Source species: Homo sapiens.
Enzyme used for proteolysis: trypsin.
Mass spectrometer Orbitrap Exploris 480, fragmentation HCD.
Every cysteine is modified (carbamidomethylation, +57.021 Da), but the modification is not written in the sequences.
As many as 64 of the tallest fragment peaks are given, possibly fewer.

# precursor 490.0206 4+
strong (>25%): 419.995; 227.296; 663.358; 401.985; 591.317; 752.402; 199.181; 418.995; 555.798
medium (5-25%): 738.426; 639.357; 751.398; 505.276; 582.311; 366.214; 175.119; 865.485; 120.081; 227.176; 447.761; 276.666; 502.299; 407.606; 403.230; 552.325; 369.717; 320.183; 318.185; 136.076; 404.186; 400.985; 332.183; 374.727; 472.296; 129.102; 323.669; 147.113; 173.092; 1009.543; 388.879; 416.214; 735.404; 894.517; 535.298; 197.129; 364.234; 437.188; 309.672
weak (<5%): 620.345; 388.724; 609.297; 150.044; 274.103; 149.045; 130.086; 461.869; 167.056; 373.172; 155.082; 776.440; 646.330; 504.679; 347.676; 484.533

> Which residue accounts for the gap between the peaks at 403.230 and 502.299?
The gap amounts to 99.069; the matching residue is valine (V) at residue mass 99.068.

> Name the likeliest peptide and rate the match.
IIHGNQIATN(deam)GVVHVIDR (high)

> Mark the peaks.
175.12 = y1, 199.18 = a2, 227.18 = b2, 274.10 = internal TN(deam)G, 320.18 = y5++, 323.67 = b6-NH3++, 332.18 = b6++, 364.23 = b3, 369.72 = y6++, 373.17 = internal TN(deam)GV, 388.72 = b7++, 403.23 = y3, 437.19 = internal HGNQ, 447.76 = y8++, 502.30 = y4, 505.28 = y9++, 535.30 = b5, 555.80 = y10++, 582.31 = y11-H2O++, 591.32 = y11++, 639.36 = y5, 646.33 = b6-NH3, 663.36 = b6, 738.43 = y6, 776.44 = b7, 894.52 = y8, 1009.54 = y9

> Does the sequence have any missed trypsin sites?
No, none.

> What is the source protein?
Periostin (POSTN, Q15063), residues 211 to 228.

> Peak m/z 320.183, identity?
What appears at m/z 320.183 is y5++, namely the last 5 residues (HVIDR), charge 2+.